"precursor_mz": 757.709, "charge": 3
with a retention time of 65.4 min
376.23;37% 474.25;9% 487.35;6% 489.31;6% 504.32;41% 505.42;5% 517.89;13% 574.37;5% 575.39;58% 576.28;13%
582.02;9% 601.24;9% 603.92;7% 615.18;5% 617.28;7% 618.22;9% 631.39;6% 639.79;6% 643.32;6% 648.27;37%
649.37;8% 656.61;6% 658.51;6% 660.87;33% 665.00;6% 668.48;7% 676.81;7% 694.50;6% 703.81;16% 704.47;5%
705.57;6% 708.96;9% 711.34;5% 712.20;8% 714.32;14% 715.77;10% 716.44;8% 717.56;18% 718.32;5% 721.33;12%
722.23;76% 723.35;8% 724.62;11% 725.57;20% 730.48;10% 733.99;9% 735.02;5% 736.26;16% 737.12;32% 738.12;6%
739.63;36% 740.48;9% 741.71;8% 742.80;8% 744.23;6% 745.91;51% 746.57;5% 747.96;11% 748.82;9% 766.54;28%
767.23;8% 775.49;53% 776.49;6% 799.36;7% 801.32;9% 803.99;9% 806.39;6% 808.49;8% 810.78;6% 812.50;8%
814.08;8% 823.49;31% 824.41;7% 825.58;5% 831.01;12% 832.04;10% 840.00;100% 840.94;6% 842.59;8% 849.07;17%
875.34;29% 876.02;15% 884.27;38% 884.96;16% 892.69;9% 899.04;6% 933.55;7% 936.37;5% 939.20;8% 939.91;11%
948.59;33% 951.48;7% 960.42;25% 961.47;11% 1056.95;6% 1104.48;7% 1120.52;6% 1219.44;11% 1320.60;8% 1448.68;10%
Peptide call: (tmt)-DESSPSQSGDTQTFAQK(tmt) (0.99)
PTMs: a TMT 6/10/11-plex tag on the N-terminus and a TMT 6/10/11-plex tag on K17
Chemical formula: C89[13C]8H153N23[15N]2O37
Calculated mass: 2270.1068 Da
Bond coverage: 11 of 16
Protein match: Golgin subfamily A member 4 (Golga4, Q91VW5)
Protein positions: 70-86
Protein's organism: Mus musculus
Measured neutral mass: 2270.105 Da
Residues whose order the peaks leave open: D1-E2, P5-Q7, S8-G9
Ion assignments:
b14-H2O^2 840.00
y4 722.23
y3 575.39
b13^2 775.49
y2 504.32
b15^2 884.27
b4 648.27
y1 376.23
b11^2 660.87
b16^2 948.59
y5 823.49
b15-H2O^2 875.34
b13-H2O^2 766.54
b7 960.42
b14^2 849.07
y3 iso1 576.28
b10 1219.44
b7 iso1 961.47
b12 1448.68
b12-H2O^2 715.77
b2 474.25
b10-H2O^2 601.24
b11 1320.60
y13^2 812.50
y4 iso1 723.35
b4 iso1 649.37
y6-H2O 933.55
y6 951.48
y5 iso1 824.41
b9 1104.48
y2-NH3 487.35
y5-NH3 806.39
y4-H2O 704.47
y2 iso1 505.42

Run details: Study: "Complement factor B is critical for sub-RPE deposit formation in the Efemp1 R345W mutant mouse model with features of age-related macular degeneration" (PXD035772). Species of origin: Mus musculus. Enzyme: trypsin. The mass spectrometer used was Orbitrap Fusion Lumos, with CID as the fragmentation method. The fragment scans are low resolution (about ±0.5 m/z).